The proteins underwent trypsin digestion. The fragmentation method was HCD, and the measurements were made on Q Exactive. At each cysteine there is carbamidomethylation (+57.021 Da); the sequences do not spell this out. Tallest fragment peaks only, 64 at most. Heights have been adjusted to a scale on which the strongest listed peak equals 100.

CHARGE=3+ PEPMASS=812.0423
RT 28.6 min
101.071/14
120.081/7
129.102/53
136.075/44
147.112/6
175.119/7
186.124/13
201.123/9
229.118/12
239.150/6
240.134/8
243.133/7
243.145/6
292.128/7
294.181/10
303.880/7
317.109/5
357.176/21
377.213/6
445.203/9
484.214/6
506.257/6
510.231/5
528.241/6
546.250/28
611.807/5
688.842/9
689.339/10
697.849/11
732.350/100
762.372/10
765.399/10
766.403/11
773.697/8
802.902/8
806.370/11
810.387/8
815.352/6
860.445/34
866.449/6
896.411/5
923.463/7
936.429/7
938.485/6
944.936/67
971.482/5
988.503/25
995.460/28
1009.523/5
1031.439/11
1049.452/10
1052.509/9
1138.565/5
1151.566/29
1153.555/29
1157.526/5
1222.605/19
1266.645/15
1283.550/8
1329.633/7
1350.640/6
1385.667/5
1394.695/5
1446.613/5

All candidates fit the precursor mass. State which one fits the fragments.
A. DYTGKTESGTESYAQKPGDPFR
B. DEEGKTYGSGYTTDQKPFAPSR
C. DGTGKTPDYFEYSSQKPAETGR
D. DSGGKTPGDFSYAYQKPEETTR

D.

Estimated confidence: near certain
Peak labels:
732.350,y(6)
944.936,y(16)++
136.075,Y immonium
860.445,y(7)
1151.566,y(9)
546.250,b(6)
995.460,y(17)++
988.503,y(8)
1222.605,y(10)
101.071,Q immonium
186.124,int(GK)
1031.439,b(11)-H2O
806.370,p-NH3+++
1049.452,b(11)
445.203,b(5)
1283.550,b(13)
810.387,y(13)++
773.697,y(21)+++
175.119,y(1)
120.081,F immonium
292.128,int(YQ)
936.429,y(16)-NH3++
506.257,y(4)
528.241,b(6)-H2O
377.213,y(3)
243.145,int(GGK)
815.352,b(9)
611.807,y(10)++
317.109,b(4)
1385.667,y(11)
896.411,y(15)++
971.482,y(8)-NH3
1446.613,b(14)